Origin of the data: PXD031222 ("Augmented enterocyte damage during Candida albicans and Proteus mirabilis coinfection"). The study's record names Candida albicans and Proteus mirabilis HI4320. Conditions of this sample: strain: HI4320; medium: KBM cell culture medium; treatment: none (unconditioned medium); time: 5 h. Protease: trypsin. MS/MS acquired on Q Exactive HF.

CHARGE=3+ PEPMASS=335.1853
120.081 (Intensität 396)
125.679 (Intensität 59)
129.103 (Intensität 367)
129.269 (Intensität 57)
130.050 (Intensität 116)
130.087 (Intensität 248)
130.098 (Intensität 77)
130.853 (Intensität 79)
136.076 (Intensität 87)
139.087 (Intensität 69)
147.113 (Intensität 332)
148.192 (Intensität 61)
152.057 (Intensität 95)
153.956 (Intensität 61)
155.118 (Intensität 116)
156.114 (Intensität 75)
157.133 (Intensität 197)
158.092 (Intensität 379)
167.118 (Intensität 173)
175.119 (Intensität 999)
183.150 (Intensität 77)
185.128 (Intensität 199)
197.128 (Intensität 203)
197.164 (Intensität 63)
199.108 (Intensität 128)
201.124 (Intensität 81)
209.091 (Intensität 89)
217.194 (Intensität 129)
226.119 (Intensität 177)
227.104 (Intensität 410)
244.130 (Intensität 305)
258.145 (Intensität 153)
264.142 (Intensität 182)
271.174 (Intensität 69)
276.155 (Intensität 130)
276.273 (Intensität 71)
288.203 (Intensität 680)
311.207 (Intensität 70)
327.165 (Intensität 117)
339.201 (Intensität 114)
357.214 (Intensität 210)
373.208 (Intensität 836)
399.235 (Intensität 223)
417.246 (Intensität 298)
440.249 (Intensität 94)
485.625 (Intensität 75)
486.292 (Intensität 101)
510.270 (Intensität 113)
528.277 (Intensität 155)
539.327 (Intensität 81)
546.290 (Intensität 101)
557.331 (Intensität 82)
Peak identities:
y1 +R 175.119
y2 +L 288.203
y3 +E 417.246
y4 +E 546.290
b2 +KD 244.130
b3 +L 357.214
y1-17 158.092
y2-17 271.174
y3-18 399.235
y4-18 528.277
b2-18 226.119
b2-17 227.104
b3-18 339.201
b4-18 440.249
Best match: KDLTEELR [0.99]
Formula: C42H74N12O16; Precursor error: -0.5 ppm; Backbone bonds with an ion: 6 of 7; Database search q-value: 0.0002; Source protein: DNA-directed RNA polymerase subunit beta (rpoB, B4EYU9)